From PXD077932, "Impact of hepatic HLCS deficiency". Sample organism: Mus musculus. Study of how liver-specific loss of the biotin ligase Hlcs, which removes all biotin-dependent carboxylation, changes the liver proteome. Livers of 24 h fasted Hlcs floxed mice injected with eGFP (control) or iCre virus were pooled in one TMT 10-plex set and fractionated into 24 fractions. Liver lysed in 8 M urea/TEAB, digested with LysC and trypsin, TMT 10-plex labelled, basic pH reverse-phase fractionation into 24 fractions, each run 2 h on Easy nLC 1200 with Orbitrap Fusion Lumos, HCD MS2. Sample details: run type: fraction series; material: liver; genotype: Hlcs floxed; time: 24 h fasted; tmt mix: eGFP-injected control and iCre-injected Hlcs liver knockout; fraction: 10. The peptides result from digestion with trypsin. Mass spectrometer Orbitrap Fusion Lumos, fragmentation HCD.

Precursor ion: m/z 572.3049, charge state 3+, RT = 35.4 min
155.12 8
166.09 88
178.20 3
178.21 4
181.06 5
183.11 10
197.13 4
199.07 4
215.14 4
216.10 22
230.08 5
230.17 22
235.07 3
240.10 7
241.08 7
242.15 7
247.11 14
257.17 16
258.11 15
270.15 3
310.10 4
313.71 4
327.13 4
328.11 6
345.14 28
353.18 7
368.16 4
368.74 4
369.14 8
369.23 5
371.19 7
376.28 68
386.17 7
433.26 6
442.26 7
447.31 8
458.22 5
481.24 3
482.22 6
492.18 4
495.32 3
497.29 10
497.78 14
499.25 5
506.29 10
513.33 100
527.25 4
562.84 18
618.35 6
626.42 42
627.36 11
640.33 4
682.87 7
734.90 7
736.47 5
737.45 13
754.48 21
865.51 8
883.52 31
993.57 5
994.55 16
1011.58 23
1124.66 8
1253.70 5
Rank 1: VM[+15.9949]SQEIQEQLHK[+229.1629] 0.99
Modified residues: oxidation on M2 and a TMT 6/10/11-plex tag on K12 | Matched intensity: 79% | Cleavages seen: 9 of 11 | Organism: Mus musculus | Order not shown by the fragments: V1-M2, S3-Q4
What each peak is:
ion	m/z
b2-CH4SO	183.11
SQ internal	216.10
whole tag	230.17
M[+15.9949]S internal	235.07
QE-H2O internal	240.10
IQ internal	242.15
b2	247.11
y2++	257.17
QE internal	258.11
b3-CH4SO	270.15
y3++	313.71
SQE-H2O internal	327.13
SQE internal	345.14
QEI-H2O internal	353.18
QEQ-H2O internal	368.16
y4-NH3++	369.23
QEI internal	371.19
y1	376.28
QEQ internal	386.17
y5-H2O++	433.26
y5++	442.26
SQEI internal	458.22
M[+15.9949]SQE internal	492.18
y2-H2O	495.32
y6-H2O++	497.29
y6-NH3++	497.78
QEIQ internal	499.25
y6++	506.29
y2	513.33
b5-CH4SO	527.25
y7++	562.84
y8-H2O++	618.35
y3	626.42
y8++	627.36
b6-CH4SO	640.33
y9-NH3++	682.87
y10++	734.90
y4-H2O	736.47
y4-NH3	737.45
y4	754.48
y5-H2O	865.51
y5	883.52
y6-H2O	993.57
y6-NH3	994.55
y6	1011.58
y7	1124.66
y8	1253.70